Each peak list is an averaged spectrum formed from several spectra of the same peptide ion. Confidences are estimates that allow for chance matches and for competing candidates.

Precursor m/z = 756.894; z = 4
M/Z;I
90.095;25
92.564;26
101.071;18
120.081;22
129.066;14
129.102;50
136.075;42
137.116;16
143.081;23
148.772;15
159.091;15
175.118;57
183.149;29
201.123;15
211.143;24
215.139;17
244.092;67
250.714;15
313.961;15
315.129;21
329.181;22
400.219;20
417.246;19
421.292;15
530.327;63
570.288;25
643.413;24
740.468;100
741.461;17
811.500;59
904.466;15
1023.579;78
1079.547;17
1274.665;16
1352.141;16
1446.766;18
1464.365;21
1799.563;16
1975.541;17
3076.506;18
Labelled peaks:
740.468,y6+
1023.579,y9+
244.092,b3+
530.327,y4+
811.500,y7+
175.118,y1+
183.149,int(PI-CO)
570.288,b7+
211.143,int(PI)
643.413,y5+
143.081,int(AA)
400.219,y3-NH3+
417.246,y3+
101.071,a2+
741.461,y6+ 13C
215.139,int(TL)
201.123,int(VT)
129.066,b2+
Potential peptides:
1. AGDIAAAIGLKDVTTGDTLCDPDAPIILER 90%
Chemical formula: C130H218N34O46S
Explained intensity: 60%
Bond coverage: 10 of 29

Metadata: Sample source (organism): Escherichia coli. Fragmentation technique: HCD.